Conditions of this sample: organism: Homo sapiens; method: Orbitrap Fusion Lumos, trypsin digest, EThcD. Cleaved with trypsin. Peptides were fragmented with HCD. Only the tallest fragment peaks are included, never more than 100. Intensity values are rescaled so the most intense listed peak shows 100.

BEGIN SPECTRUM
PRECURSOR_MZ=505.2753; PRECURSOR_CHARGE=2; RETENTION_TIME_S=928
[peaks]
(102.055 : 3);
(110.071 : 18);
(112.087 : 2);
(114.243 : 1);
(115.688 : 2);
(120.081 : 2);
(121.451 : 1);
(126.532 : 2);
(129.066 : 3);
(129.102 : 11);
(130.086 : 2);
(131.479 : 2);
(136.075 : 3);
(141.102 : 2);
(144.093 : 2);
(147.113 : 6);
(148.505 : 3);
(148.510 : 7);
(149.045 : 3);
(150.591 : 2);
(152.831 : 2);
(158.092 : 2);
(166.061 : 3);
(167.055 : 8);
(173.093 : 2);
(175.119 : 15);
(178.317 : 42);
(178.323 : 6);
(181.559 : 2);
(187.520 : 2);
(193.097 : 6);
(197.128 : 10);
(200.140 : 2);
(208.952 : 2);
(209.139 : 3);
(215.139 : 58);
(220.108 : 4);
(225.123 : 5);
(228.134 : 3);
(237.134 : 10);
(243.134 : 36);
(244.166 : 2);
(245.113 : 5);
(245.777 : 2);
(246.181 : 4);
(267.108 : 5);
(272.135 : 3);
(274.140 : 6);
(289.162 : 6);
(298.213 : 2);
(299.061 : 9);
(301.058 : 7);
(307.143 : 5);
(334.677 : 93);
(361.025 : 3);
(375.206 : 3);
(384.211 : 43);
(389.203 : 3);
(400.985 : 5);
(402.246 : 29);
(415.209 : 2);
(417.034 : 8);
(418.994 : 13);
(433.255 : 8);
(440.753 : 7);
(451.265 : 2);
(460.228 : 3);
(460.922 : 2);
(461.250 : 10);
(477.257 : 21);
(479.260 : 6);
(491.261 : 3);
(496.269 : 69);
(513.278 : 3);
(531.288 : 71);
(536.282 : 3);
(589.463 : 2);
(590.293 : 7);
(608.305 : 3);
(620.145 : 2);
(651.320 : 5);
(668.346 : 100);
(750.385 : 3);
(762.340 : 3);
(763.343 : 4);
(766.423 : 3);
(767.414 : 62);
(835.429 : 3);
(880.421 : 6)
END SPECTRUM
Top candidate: EIVHELNR
Probability: 0.99
Not ruled out: none close
Modified residues: none; Calculated monoisotopic mass: 1008.5352 Da; Share of listed intensity explained: 71%; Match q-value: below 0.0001
Explained peaks: 102.055 -> a_1, 110.071 -> immonium H, 112.087 -> immonium R-NH3, 158.092 -> y_1-NH3, 175.119 -> y_1, 200.140 -> internal LN-CO, 209.139 -> internal VH-CO, 215.139 -> a_2, 225.123 -> b_2-H2O, 228.134 -> internal LN, 237.134 -> internal VH, 243.134 -> b_2, 267.108 -> internal HE, 272.135 -> y_2-NH3, 289.162 -> y_2, 334.677 -> y_5^2, 375.206 -> y_6-H2O^2, 384.211 -> y_6^2, 402.246 -> y_3, 440.753 -> y_7^2, 451.265 -> a_4, 461.250 -> b_4-H2O, 479.260 -> b_4, 496.269 -> precursor-H2O^2, 513.278 -> y_4-H2O, 531.288 -> y_4, 590.293 -> b_5-H2O, 608.305 -> b_5, 651.320 -> y_5-NH3, 668.346 -> y_5, 750.385 -> y_6-NH3, 767.414 -> y_6, 835.429 -> b_7